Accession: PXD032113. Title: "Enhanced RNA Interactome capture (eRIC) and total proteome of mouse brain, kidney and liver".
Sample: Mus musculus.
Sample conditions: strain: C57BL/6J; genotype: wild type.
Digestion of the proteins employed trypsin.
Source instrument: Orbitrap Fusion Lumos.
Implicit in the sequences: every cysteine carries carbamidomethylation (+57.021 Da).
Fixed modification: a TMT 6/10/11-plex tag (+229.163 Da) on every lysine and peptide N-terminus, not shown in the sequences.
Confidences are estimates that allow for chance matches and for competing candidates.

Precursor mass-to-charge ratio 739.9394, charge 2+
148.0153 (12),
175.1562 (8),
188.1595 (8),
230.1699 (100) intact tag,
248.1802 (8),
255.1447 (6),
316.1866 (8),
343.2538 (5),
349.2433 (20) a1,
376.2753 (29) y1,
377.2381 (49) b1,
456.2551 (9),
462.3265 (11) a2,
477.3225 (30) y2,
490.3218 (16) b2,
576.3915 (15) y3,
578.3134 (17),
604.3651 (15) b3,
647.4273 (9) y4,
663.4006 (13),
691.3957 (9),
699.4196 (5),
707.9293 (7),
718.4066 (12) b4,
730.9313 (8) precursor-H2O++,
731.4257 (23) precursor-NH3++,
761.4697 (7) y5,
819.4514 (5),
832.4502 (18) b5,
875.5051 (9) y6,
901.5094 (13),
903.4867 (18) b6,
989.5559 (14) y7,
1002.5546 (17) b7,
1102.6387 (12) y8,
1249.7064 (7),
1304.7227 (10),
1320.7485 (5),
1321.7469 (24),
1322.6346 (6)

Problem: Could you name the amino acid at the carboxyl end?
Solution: Lysine, written K.

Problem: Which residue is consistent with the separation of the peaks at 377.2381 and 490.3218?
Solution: Observed 113.0837, residue mass 113.0841, matched to leucine or isoleucine (L/I).

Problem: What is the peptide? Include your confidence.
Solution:
1. FINNNAVTK - very high

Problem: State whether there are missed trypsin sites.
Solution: Zero missed sites.

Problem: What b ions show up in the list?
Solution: b1, b2, b3, b4, b5, b6 and b7.